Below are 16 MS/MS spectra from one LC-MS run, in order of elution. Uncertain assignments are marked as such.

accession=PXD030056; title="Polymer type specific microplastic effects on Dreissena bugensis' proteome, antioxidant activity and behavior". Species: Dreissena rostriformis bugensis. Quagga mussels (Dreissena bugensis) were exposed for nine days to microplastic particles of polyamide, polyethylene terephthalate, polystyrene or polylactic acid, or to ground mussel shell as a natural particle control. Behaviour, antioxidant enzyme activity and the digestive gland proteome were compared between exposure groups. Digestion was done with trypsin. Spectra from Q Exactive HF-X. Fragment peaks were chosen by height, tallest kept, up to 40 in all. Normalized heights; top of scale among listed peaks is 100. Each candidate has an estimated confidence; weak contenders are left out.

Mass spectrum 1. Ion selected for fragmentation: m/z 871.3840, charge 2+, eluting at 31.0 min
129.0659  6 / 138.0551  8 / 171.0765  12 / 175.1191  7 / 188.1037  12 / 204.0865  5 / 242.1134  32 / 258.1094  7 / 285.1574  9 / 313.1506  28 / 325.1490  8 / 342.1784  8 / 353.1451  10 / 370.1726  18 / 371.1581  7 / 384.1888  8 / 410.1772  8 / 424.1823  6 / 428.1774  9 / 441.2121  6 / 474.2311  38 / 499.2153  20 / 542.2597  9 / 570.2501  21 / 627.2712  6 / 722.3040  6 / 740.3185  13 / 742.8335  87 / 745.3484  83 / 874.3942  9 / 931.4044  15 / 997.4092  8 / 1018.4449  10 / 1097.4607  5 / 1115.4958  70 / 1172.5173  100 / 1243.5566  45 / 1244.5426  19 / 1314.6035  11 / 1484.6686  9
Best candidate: no peptide assigned

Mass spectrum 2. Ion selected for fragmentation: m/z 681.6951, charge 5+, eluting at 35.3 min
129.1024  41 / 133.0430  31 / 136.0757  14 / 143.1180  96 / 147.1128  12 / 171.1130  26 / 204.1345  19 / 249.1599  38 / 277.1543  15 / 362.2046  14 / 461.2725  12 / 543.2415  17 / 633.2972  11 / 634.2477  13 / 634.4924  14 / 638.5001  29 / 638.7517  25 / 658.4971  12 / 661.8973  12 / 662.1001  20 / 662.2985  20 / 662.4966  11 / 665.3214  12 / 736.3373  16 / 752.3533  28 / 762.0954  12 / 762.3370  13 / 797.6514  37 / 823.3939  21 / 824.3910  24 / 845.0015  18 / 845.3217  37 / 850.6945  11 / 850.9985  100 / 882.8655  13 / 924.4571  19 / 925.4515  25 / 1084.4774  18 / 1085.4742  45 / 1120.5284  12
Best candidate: no confident match

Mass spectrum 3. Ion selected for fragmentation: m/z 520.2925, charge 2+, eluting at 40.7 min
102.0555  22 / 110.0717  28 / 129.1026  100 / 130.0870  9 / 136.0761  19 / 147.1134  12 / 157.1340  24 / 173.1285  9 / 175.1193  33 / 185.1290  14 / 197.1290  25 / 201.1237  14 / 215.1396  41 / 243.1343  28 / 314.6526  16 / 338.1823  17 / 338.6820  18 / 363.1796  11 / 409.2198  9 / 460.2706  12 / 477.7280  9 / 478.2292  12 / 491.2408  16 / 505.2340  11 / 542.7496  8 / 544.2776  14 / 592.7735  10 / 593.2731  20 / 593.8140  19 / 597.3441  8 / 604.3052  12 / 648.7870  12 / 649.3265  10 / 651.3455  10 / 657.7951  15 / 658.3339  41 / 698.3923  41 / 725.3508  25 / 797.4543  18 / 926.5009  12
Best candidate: unknown

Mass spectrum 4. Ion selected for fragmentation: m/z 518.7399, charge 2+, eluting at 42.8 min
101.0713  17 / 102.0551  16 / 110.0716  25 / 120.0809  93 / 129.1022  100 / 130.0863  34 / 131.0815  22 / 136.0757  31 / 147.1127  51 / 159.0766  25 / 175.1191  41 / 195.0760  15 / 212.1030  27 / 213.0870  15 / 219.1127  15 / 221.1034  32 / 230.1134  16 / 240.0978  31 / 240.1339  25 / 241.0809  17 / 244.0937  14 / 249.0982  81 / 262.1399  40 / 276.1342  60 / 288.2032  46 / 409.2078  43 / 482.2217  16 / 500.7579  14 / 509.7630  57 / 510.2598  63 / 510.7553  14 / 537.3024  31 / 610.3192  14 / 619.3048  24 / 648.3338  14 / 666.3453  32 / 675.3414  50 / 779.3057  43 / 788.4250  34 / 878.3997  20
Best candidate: SAVC[+57.0215]DTDLR
How sure: leaning
Fragment annotation: [(131.0815, "a2"), (159.0766, "b2"), (175.1191, "y1"), (240.1339, "b3-18"), (288.2032, "y2"), (619.3048, "y5"), (878.3997, "y7")]

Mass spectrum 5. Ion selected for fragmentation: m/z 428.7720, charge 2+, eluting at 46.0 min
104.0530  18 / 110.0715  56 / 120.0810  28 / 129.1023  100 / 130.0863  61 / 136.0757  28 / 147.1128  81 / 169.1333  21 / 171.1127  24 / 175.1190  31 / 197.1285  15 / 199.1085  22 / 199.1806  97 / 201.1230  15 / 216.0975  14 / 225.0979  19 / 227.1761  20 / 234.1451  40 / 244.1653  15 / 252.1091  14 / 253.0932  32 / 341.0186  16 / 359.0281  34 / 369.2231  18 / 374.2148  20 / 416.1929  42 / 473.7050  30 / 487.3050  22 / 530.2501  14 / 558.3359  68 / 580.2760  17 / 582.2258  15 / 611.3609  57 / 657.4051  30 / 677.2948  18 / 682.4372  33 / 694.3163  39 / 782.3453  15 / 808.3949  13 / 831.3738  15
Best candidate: unassigned

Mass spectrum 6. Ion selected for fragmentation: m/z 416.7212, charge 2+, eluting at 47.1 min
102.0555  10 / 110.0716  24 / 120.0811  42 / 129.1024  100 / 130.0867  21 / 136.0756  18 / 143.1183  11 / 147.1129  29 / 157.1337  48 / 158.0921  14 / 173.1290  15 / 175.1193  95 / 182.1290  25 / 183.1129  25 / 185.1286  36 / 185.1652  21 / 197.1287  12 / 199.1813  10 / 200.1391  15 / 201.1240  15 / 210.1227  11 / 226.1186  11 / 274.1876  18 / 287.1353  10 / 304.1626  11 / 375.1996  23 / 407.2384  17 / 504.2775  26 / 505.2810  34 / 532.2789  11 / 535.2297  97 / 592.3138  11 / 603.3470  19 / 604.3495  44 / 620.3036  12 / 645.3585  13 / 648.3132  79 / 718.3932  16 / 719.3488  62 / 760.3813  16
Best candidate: LAIC[+57.0215]AER
How sure: confident
Mass error: +0.7 ppm | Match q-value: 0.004 | From protein: Aromatic-L-amino-acid decarboxylase (DPMN_011346, A0A9D4N1K3)
Fragment annotation: [(102.0555, "imm E"), (157.1337, "a2"), (158.0921, "y1-17"), (175.1193, "y1"), (185.1286, "b2"), (287.1353, "y2-17"), (304.1626, "y2"), (375.1996, "y3"), (535.2297, "y4"), (648.3132, "y5"), (719.3488, "y6")]

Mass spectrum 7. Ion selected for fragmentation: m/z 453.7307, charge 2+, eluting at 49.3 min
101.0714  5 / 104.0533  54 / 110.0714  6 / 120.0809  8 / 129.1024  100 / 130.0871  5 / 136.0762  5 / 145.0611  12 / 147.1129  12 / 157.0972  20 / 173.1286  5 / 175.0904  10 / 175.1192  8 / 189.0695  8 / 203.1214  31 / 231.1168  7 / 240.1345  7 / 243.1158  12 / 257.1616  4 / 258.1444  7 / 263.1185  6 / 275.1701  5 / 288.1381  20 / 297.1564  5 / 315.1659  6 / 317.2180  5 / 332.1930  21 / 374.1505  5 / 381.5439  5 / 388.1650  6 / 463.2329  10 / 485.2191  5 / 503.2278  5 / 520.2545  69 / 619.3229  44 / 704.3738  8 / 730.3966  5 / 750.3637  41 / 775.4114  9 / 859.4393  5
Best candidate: unidentified

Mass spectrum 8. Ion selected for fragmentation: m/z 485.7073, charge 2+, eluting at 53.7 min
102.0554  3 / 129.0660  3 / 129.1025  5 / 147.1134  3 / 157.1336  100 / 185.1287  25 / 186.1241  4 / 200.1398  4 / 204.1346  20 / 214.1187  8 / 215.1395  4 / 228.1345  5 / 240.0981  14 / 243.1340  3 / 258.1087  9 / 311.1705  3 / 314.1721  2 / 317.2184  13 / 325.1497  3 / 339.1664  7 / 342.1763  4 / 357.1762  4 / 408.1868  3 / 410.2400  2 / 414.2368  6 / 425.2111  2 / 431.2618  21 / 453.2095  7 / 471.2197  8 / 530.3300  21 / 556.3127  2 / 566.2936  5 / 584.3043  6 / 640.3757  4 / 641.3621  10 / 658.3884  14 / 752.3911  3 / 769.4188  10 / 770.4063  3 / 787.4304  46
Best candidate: no confident match
Seems to contain ions of: AIEQVNIGK (2+), giving y1 147.1134, b2 185.1287, y2 204.1346, b3 314.1721, y3 317.2184, y4 431.2618, y5 530.3300, y6 658.3884, y7 787.4304

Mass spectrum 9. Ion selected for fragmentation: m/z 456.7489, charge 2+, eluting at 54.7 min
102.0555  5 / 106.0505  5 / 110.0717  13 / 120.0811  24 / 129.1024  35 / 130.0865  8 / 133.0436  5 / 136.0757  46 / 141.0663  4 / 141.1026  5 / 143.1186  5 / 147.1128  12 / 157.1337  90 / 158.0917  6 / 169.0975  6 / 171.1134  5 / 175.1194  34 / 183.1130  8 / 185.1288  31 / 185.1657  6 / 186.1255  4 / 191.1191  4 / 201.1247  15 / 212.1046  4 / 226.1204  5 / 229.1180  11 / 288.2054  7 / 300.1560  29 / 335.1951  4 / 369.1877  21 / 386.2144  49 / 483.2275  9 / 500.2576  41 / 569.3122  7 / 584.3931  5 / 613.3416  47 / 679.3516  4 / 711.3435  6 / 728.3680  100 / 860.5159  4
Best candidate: ALDLNPNR
How sure: fairly confident
Mass error: +0.8 ppm | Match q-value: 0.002 | From protein: Constitutive coactivator of PPAR-gamma-like protein 1 (DPMN_118690, A0A9D4JLZ0)
Fragment annotation: [(157.1337, "a2"), (158.0917, "y1-17"), (175.1194, "y1"), (185.1288, "b2"), (201.1247, "internal LD-28"), (212.1046, "internal NP"), (229.1180, "internal LD"), (300.1560, "b3"), (369.1877, "y3-17"), (386.2144, "y3"), (483.2275, "y4-17"), (500.2576, "y4"), (613.3416, "y5"), (711.3435, "y6-17"), (728.3680, "y6")]

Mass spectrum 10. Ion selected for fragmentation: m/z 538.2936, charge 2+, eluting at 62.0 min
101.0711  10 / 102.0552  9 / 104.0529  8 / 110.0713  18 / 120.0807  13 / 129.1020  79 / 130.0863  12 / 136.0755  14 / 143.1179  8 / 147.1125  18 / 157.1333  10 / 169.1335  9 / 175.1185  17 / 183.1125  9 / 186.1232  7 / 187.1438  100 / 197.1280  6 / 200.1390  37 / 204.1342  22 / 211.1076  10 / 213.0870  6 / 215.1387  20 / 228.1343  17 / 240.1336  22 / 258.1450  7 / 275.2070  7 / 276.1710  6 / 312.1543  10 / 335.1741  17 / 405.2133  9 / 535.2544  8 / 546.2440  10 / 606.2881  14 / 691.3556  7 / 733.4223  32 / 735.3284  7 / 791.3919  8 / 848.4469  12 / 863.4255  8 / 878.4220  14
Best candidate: NLDPDVFKK
How sure: leaning
Fragment annotation: [(120.0807, "imm F"), (129.1020, "y1-18"), (130.0863, "y1-17"), (147.1125, "y1"), (200.1390, "a2"), (211.1076, "b2-17"), (228.1343, "b2"), (275.2070, "y2"), (312.1543, "internal PDV"), (733.4223, "y6"), (848.4469, "y7")]
Probably mixed in: TIEKFEKEAAEMGK (3+), giving y2 204.1342, b2 215.1387, y3 335.1741, y5 535.2544, y6 606.2881, y7 735.3284, y8 863.4255

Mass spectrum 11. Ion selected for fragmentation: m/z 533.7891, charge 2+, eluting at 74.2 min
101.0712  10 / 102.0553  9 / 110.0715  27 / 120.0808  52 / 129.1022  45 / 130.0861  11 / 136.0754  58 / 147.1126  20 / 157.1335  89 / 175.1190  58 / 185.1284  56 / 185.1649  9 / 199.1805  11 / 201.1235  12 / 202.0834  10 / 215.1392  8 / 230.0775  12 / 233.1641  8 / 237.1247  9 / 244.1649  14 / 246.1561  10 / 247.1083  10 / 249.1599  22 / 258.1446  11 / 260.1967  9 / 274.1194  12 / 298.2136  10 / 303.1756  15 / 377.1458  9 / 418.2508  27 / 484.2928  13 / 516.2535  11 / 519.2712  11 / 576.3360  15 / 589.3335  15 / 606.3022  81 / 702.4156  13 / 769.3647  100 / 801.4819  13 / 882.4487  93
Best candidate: AILYSC[+57.0215]IAR
How sure: fairly confident
Mass error: -0.4 ppm | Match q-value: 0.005 | From protein: Vesicle-associated membrane protein 7 (DPMN_024745, A0A9D4RB70)
Fragment annotation: [(136.0754, "imm Y"), (157.1335, "a2"), (175.1190, "y1"), (185.1284, "b2"), (246.1561, "y2"), (274.1194, "internal C[+57.0215]I"), (298.2136, "b3"), (519.2712, "y4"), (606.3022, "y5"), (769.3647, "y6"), (882.4487, "y7")]

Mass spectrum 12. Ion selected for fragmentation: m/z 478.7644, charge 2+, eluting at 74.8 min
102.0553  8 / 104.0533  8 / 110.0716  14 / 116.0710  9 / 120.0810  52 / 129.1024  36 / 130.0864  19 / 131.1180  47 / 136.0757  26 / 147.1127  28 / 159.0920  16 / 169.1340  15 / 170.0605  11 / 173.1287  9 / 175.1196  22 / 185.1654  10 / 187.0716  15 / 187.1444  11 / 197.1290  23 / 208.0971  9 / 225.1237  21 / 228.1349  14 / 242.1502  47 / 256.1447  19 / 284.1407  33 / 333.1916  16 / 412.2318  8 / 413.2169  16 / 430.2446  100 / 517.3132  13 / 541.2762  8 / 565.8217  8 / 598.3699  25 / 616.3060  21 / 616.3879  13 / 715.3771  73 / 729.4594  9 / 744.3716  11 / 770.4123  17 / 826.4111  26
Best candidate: LQVGEPWK
How sure: fairly confident
Mass error: +1.6 ppm | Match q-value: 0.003 | From protein: non-specific serine/threonine protein kinase (DPMN_000993, A0A9D4MKL8)
Fragment annotation: [(102.0553, "imm E"), (129.1024, "y1-18"), (130.0864, "y1-17"), (147.1127, "y1"), (159.0920, "imm W"), (187.0716, "internal GE"), (225.1237, "b2-17"), (228.1349, "internal QV"), (242.1502, "b2"), (256.1447, "internal PW-28"), (284.1407, "internal PW"), (333.1916, "y2"), (412.2318, "y3-18"), (413.2169, "y3-17"), (430.2446, "y3"), (541.2762, "y4-18"), (616.3060, "y5"), (715.3771, "y6"), (826.4111, "y7-17")]

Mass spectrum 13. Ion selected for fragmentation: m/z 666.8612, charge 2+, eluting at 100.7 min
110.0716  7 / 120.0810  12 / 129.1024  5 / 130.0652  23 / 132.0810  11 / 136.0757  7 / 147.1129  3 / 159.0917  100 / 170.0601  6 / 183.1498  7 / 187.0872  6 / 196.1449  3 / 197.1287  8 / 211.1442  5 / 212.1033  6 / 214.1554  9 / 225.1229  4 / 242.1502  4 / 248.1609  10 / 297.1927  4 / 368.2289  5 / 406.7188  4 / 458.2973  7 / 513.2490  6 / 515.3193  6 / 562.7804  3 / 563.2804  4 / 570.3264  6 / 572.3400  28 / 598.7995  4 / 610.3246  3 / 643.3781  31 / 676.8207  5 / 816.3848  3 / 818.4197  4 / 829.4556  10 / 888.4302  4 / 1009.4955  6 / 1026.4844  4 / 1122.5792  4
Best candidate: LPLGYDTLVGER
How sure: leaning
Fragment annotation: [(136.0757, "imm Y"), (183.1498, "a2"), (211.1442, "b2"), (610.3246, "y11^2"), (1009.4955, "y9"), (1122.5792, "y10")]

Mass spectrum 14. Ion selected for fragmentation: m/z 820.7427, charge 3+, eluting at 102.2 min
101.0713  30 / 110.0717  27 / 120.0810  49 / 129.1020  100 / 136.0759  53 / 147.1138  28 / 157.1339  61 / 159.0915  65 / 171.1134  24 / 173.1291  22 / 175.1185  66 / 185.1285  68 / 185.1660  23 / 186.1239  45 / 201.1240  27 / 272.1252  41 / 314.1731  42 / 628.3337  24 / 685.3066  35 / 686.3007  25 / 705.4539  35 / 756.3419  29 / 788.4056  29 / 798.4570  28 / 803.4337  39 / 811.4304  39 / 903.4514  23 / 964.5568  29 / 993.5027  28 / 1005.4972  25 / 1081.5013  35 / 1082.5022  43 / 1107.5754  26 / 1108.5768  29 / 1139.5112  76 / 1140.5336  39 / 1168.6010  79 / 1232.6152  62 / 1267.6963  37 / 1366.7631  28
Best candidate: unknown

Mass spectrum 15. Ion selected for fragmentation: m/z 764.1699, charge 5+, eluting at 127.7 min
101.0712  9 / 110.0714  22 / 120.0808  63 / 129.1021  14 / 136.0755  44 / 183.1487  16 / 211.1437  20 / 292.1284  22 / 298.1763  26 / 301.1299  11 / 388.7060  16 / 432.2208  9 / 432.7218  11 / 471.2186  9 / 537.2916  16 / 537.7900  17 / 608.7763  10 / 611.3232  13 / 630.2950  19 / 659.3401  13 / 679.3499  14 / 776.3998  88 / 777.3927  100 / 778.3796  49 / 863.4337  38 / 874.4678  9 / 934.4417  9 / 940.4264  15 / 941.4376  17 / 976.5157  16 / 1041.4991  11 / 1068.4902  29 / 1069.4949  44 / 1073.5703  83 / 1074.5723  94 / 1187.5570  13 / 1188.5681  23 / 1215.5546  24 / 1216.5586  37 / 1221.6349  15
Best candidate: no confident match

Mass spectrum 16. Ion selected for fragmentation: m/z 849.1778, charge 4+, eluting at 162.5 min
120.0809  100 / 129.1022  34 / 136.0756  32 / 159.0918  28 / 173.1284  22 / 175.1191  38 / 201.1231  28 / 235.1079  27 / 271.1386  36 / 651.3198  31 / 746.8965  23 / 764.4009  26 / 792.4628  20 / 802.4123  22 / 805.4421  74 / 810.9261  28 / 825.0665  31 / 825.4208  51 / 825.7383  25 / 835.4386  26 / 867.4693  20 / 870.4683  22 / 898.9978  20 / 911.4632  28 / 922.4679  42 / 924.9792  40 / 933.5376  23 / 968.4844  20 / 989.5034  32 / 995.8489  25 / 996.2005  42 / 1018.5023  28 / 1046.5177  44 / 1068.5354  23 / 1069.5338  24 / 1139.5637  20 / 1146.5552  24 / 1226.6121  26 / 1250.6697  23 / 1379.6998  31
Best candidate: not identified